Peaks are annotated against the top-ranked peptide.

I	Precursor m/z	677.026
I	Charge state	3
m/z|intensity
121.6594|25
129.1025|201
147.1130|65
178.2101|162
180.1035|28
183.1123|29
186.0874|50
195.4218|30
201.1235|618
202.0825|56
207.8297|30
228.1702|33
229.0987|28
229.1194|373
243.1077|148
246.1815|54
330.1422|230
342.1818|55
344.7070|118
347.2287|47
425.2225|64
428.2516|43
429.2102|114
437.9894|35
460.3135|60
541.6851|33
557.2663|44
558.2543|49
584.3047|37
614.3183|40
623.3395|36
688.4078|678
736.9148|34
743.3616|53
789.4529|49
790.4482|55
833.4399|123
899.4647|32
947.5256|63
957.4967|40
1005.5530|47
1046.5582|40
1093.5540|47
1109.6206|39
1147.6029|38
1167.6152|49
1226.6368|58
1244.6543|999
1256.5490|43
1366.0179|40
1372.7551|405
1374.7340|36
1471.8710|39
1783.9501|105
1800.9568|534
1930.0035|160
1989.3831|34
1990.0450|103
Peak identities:
- y1 +K, 147.1130
- y2 +V, 246.1815
- y3 +T, 347.2287
- y4 +L, 460.3135
- y6 +PM, 688.4078
- y6++, 344.7070
- y7 +T, 789.4529
- y9 +EQ, 1046.5582
- y10 +T, 1147.6029
- y11 +P, 1244.6543
- y12 +K, 1372.7551
- y16, 1800.9568
- y17 +E, 1930.0035
- b2 +VE, 229.1194
- b5 +SNQ, 558.2543
- y1-H2O, 129.1025
- y2-H2O, 228.1702
- y11-H2O, 1226.6368
- y11-NH3++, 614.3183
- a2, 201.1235
- internal-SN, 202.0825
- internal-PM, 229.0987
- internal-NQ, 243.1077
- internal-SNQ, 330.1422
- internal-SNQV, 429.2102
Best candidate: VESNQVKPTEQTPMLTVK
Reliability: 0.99
Also possible: none found
Mods: none; Elemental formula: C87H149N23O30S; Calculated mass: 2028.0561 Da; Organism: Trichoplusia ni; Neutral mass: 2028.056 Da

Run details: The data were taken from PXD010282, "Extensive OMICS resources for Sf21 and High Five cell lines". The study covers Spodoptera frugiperda and Trichoplusia ni. Peptides were generated by digestion with trypsin. Charge deconvolution was applied to those fragments whose charge was readable.